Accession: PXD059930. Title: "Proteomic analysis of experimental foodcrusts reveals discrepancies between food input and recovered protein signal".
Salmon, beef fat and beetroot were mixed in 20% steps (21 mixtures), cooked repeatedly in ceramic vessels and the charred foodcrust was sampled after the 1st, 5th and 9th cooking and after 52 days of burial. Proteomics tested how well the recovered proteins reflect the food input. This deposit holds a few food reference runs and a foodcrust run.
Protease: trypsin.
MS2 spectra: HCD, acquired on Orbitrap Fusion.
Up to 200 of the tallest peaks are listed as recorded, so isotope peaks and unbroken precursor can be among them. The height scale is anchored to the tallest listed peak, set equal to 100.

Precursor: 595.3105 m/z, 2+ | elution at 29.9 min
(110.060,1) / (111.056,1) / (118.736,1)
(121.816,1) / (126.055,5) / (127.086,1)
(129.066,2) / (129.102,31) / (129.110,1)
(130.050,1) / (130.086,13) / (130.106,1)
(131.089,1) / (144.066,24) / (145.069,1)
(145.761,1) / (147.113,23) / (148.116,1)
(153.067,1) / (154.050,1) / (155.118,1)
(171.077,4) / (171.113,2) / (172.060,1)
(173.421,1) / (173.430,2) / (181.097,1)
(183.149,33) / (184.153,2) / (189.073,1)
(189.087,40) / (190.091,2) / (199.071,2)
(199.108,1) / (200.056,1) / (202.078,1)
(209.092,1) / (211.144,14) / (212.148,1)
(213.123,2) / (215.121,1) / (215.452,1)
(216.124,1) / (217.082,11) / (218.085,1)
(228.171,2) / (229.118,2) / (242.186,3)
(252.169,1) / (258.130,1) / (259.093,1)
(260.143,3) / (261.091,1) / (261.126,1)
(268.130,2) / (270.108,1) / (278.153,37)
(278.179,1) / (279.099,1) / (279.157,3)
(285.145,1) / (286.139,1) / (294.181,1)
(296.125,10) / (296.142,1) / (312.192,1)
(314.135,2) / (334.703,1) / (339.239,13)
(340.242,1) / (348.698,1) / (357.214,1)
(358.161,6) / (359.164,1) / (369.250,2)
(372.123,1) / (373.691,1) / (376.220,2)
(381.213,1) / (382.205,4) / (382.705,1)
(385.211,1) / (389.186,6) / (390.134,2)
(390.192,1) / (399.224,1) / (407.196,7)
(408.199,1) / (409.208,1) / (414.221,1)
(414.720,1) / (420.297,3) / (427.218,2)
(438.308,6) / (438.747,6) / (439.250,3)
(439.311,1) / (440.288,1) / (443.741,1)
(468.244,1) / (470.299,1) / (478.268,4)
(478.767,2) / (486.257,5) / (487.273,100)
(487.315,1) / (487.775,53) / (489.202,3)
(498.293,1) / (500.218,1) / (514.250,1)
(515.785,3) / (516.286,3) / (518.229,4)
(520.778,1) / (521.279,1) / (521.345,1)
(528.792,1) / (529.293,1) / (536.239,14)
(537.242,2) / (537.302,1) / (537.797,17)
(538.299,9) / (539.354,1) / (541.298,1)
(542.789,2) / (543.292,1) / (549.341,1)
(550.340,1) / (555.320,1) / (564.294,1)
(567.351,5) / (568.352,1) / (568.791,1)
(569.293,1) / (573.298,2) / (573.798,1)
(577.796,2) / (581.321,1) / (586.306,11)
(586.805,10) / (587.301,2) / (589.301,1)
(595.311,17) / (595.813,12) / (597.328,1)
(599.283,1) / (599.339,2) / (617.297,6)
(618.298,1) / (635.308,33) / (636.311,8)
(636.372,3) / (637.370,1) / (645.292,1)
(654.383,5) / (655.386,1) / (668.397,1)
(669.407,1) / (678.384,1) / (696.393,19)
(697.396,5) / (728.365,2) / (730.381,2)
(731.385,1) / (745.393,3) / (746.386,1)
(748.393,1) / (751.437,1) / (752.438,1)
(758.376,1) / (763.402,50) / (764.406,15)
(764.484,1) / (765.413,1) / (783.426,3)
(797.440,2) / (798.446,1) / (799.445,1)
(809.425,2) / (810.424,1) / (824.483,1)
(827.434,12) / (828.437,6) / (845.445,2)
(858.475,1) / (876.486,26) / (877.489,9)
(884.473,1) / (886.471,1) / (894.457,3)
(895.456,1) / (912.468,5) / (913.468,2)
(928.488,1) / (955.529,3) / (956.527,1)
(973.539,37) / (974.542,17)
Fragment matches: y1 = 147.113; y2 = 278.153; y3 = 407.196; y4 = 536.239; y5 = 635.308; y6 = 763.402; y6²⁺ = 382.205; y7 = 876.486; y7²⁺ = 438.747; y8 = 973.539; y8²⁺ = 487.273; y9²⁺ = 537.797; b2 = 217.082; b3 = 314.135; b4 = 427.218; b5 = 555.320; b6 = 654.383; b7 = 783.426; b8 = 912.468; y1-H2O = 129.102; y1-NH3 = 130.086; y2-H2O = 260.143; y2-NH3 = 261.126; y3-H2O = 389.186; y4-H2O = 518.229; y5-H2O = 617.297; y6-H2O = 745.393; y6-NH3²⁺ = 373.691; y7-H2O = 858.475; y8-H2O = 955.529; y8-H2O²⁺ = 478.268; y9-H2O²⁺ = 528.792; b2-H2O = 199.071; b3-H2O = 296.125; b4-H2O = 409.208; b5-H2O = 537.302; b6-H2O = 636.372; b8-H2O = 894.457; a2 = 189.087; a3 = 286.139; a4 = 399.224; a8 = 884.473; parent-H2O²⁺ = 586.306; parent²⁺ = 595.311; internal TP-CO = 171.113; internal TP-H2O = 181.097; internal PL-CO = 183.149; internal TP = 199.108; internal PL = 211.144; internal KV = 228.171; internal VE = 229.118; internal LK = 242.186; internal EE = 259.093; internal EM = 261.091; internal TPL-H2O = 294.181; internal TPL = 312.192; internal PLK = 339.239; internal KVE = 357.214; internal VEE = 358.161; internal EEM-H2O = 372.123; internal EEM = 390.134; internal PLKV = 438.308; internal TPLK = 440.288; internal LKVE = 470.299; internal KVEE = 486.257; internal VEEM = 489.202; internal PLKVE = 567.351; internal PLKVEE = 696.393; y1-NH3 13C = 131.089; y1 13C = 148.116; internal PL-CO 13C = 184.153; a2 13C = 190.091; internal PL 13C = 212.148; b2 13C = 218.085; y2 13C = 279.157; internal PLK 13C = 340.242; internal VEE 13C = 359.164; y6²⁺ 13C = 382.705; y3-H2O 13C = 390.192; y3 13C = 408.199; y7²⁺ 13C = 439.250; internal PLKV 13C = 439.311; y8-H2O²⁺ 13C = 478.767; y8²⁺ 13C = 487.775; y9-H2O²⁺ 13C = 529.293; y4 13C = 537.242; y9²⁺ 13C = 538.299; internal PLKVE 13C = 568.352; parent-H2O²⁺ 13C = 586.805; parent-H2O²⁺ 13C2 = 587.301; parent²⁺ 13C = 595.813; y5-H2O 13C = 618.298; y5 13C = 636.311; b6-H2O 13C = 637.370; b6 13C = 655.386; internal PLKVEE 13C = 697.396; y6 13C = 764.406; y6 13C2 = 765.413; y7 13C = 877.489; b8-H2O 13C = 895.456; b8 13C = 913.468; y8-H2O 13C = 956.527; y8 13C = 974.542
Top hit: DTPLKVEEMK - high, 99%
Modified residues: none
Cleavages seen: 9 of 9
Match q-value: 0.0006
Taxon: Salmo salar